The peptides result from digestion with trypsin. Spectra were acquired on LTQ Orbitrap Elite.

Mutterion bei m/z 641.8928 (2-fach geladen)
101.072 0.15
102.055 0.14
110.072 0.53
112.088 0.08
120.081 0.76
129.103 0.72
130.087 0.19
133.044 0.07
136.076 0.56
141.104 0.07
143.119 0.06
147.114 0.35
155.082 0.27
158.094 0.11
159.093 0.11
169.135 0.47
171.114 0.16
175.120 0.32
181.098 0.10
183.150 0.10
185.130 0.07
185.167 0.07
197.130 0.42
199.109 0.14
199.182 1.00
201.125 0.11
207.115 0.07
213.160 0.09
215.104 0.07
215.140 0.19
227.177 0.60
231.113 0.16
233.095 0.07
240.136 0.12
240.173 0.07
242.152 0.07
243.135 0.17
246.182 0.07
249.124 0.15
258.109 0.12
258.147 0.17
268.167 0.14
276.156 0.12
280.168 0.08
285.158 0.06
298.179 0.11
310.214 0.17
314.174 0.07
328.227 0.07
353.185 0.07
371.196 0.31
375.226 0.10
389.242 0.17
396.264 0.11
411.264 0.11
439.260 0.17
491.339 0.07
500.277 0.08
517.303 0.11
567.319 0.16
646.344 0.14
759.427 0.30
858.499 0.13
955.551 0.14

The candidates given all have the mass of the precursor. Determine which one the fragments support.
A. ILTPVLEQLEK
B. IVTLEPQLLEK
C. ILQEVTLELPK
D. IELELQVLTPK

ILTPVLEQLEK (A). Matched b and y ions by option: 10 for A, 4 for B, 2 for C and 2 for D.

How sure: confident
Peaks accounted for: Q immonium = 101.072, E immonium = 102.055, y1-H2O = 129.103, y1-NH3 = 130.087, y1 = 147.114, a2 = 199.182, b2 = 227.177, y2-H2O = 258.147, y2 = 276.156, internal TPV-H2O = 280.168, internal TPV = 298.179, b3-H2O = 310.214, b3 = 328.227, internal LEQ-H2O = 353.185, internal LEQ = 371.196, y3 = 389.242, internal LTPV = 411.264, internal PVLE = 439.260, y4-NH3 = 500.277, y4 = 517.303, internal PVLEQ = 567.319, y5 = 646.344, y6 = 759.427, y7 = 858.499, y8 = 955.551